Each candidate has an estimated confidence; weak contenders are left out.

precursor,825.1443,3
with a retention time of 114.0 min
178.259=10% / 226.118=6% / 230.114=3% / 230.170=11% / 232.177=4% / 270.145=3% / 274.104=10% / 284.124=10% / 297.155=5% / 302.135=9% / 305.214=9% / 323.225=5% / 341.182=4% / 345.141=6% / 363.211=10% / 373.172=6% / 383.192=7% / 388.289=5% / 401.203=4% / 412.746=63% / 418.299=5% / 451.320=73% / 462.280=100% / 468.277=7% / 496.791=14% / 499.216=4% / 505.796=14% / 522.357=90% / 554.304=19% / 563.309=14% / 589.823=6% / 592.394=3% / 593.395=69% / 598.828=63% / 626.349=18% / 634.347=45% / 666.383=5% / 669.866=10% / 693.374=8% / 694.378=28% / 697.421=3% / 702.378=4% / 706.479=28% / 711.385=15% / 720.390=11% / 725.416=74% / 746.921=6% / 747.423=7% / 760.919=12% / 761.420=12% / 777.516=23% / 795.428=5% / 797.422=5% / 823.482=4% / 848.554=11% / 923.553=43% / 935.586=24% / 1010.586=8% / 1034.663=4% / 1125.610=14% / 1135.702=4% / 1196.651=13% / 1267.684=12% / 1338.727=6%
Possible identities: {"(+304.21)-YSAVVVSDAAATVSAALAAK(+304.21)": "secure"}
Elemental formula: C98[13C]14H187N23[15N]4O34 | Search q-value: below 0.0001 | From protein: ENH isoform 1e (Pdlim5, D9J302) | Residues: 265-284 | Precursor neutral mass: 2472.411 Da
Explained peaks: 230.114 (internal SAA), 274.104 (internal SDA), 284.124 (internal VSD-18), 302.135 (internal VSD), 305.214 (cleaved tag), 345.141 (internal SDAA), 373.172 (internal VSDA), 401.203 (internal VVSD), 451.320 (y1), 468.277 (b1), 522.357 (y2), 593.395 (y3), 626.349 (b3), 697.421 (a4), 706.479 (y4), 725.416 (b4), 777.516 (y5), 848.554 (y6), 923.553 (b6), 935.586 (y7), 1010.586 (b7), 1034.663 (y8), 1125.610 (b8), 1135.702 (y9), 1196.651 (b9), 1267.684 (b10), 1338.727 (b11)

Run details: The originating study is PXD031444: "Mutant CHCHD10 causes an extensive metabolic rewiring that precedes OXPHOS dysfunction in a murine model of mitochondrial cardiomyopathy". Sample: Mus musculus. Conditions of this sample: material: heart. Proteins were cut into peptides with trypsin. Fragmentation by HCD; spectra measured on Orbitrap Fusion Lumos.